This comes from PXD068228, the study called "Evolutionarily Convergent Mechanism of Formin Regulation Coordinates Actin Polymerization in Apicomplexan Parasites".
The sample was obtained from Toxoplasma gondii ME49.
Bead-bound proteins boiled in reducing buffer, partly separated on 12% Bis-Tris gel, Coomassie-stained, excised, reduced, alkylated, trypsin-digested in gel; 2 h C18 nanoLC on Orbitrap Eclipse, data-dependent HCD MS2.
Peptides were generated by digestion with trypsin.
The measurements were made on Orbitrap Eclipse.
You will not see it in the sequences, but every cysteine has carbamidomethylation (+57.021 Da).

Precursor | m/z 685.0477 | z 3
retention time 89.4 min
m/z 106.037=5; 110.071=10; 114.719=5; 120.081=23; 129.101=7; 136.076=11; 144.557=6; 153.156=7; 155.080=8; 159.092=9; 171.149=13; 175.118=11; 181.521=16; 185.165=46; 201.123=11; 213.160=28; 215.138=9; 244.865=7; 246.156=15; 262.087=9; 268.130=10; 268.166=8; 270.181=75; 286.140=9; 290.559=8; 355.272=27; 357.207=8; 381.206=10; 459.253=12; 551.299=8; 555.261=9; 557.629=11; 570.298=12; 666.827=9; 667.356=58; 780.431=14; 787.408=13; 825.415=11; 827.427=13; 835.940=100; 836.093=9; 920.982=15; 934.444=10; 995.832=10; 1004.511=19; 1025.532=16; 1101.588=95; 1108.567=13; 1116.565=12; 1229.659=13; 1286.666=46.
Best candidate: LVGLPSTVGQPSHLPFFTR (0.99)
Elemental formula: C96H149N25O25 | Theoretical neutral mass: 2052.1156 Da | Precursor error: +2.7 ppm | Backbone bonds with an ion: 13 of 18 | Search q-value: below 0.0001 | From protein: Transmembrane protein (TGME49_296950, S8GU57) | Residues the ladder does not order: L1-V2, S6-V8, F16-T18
Peaks accounted for: y(1) at 175.118 | y(4) at 570.298 | y(5) at 667.356 | y(6) at 780.431 | y(7) 2+ at 459.253 | y(8) at 1004.511 | y(9) at 1101.588 | y(9) 2+ at 551.299 | y(10) at 1229.659 | y(11) at 1286.666 | y(14) 2+ at 787.408 | y(15) 2+ at 835.940 | y(17) 2+ at 920.982 | b(2) at 213.160 | b(3) at 270.181 | y(15)-NH3 2+ at 827.427 | a(2) at 185.165 | int. TV at 201.123 | int. PST-H2O at 268.130 | int. GLP at 268.166 | int. PST at 286.140 | imm(H) at 110.071 | imm(F) at 120.081